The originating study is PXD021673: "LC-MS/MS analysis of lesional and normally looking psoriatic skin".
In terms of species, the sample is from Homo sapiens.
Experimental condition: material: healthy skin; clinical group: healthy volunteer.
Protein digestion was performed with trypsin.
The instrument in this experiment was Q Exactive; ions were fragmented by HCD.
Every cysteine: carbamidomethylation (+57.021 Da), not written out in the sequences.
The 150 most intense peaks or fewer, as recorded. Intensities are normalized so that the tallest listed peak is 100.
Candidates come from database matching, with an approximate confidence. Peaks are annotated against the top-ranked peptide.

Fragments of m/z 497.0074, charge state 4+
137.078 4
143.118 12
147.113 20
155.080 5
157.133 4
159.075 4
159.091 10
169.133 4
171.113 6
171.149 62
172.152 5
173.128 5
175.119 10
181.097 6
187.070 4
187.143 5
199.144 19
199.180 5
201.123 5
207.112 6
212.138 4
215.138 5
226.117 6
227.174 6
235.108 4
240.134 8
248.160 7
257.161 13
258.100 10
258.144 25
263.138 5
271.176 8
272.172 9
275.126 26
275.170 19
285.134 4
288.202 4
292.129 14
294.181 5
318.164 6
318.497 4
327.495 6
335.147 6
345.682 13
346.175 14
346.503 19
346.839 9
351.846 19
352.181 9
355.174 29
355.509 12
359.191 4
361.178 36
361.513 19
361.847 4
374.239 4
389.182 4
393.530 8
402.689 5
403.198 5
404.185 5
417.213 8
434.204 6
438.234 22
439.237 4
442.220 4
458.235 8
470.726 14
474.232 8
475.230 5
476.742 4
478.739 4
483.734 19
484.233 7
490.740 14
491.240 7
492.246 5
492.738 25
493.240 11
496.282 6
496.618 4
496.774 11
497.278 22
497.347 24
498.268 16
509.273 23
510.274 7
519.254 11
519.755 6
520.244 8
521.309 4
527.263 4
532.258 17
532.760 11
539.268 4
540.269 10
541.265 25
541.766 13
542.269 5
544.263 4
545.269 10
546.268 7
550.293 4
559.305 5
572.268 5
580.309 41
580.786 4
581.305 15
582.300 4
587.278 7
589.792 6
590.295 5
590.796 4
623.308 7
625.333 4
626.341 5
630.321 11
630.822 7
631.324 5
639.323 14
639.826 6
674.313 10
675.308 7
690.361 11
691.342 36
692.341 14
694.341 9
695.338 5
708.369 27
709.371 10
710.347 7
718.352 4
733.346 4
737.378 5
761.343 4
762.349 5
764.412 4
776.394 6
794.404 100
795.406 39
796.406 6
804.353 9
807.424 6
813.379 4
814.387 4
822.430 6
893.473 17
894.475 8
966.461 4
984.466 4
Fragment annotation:
y1: 147.113
y2-18: 257.161
y2-17: 258.144
b2: 275.126
y2: 275.170
int PPV: 294.181
y6-17^2: 346.175
b9^3: 361.178
b9^3 M+1: 361.513
b9^3 M+2: 361.847
b10^3: 393.530
b3-18: 404.185
int QAAY: 434.204
y3: 438.234
y3 M+1: 439.237
b7^2: 442.220
b8-18^2: 483.734
b8-18^2 M+1: 484.233
b8^2: 492.738
b8^2 M+1: 493.240
y4: 509.273
y4 M+1: 510.274
b9-18^2: 532.258
b9-18^2 M+1: 532.760
b9^2: 541.265
b9^2 M+1: 541.766
b9^2 M+2: 542.269
y5: 580.309
b10-18^2: 580.786
b10^2: 589.792
b10^2 M+1: 590.295
b10^2 M+2: 590.796
y11^2: 625.333
b11-18^2: 630.321
b11-18^2 M+1: 630.822
b11-18^2 M+2: 631.324
b11^2: 639.323
b11^2 M+1: 639.826
y6-17: 691.342
y6-17 M+1: 692.341
b12-18^2: 694.341
y6: 708.369
y6 M+1: 709.371
b8-18: 966.461
b8: 984.466
Top candidate: HHFGKEFTPPVQAAYQK
Conf.: confident, 99%
Mods: none; Matched intensity: 38%; Bond coverage: 12 of 16; From protein: Hemoglobin subunit beta (HBB, P68871); Protein positions: 117-133; Measured neutral mass: 1984.000 Da; Peptide ends: one end was not made by the enzyme